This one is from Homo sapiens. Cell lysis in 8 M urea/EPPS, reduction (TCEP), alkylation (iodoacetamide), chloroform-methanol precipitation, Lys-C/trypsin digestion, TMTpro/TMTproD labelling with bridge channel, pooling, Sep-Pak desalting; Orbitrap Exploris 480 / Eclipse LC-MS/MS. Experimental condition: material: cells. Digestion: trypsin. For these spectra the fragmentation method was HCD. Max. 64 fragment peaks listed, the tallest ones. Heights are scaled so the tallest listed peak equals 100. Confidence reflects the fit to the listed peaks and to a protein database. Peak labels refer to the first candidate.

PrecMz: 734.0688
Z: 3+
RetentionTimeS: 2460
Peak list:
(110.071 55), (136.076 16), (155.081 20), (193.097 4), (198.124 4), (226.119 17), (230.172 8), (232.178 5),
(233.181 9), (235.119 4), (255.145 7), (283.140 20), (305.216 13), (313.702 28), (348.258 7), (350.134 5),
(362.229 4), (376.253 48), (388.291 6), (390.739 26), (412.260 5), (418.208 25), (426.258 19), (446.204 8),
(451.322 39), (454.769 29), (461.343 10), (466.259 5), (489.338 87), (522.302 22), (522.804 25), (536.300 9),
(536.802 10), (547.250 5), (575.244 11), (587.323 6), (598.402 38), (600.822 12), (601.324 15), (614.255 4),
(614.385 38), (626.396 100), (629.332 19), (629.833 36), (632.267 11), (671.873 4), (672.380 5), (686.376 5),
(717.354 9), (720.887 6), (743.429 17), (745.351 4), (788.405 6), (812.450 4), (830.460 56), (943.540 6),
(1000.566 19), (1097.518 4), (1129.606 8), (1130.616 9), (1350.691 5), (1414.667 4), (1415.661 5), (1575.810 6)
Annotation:
- y(1), 451.322
- y(2), 614.385
- y(3), 743.429
- y(4), 830.460
- y(5), 943.540
- y(6), 1000.566
- y(7), 1129.606
- b(1), 376.253
- b(2), 489.338
- b(3), 626.396
- b(3)^2, 313.702
- b(4)^2, 362.229
- b(5)^2, 390.739
- b(6)^2, 426.258
- b(7)^2, 454.769
- b(8)^2, 536.300
- b(9)^2, 600.822
- b(10)^2, 629.332
- y(4)-18, 812.450
- a(1), 348.258
- a(2), 461.343
- a(3), 598.402
- int PG, 155.081
- int PGA, 226.119
- int HP, 235.119
- int PGAG, 283.140
- int GYE, 350.134
- int PGAGY, 446.204
- int PGAGYE, 575.244
- imm H, 110.071
- imm Y, 136.076
- tag ion, 305.216
- b(8)^2+i, 536.802
- b(9)^2+i, 601.324
- y(7)+i, 1130.616
Candidate: (tmtpro)-AIHPGAGYEGISEYK(tmtpro) (99%)
Error: +1.1 ppm
Bonds covered: 14 of 14
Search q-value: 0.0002
Protein: Dedicator of cytokinesis protein 5 (DOCK5, Q9H7D0)
Species: Homo sapiens
Order taken from the database: none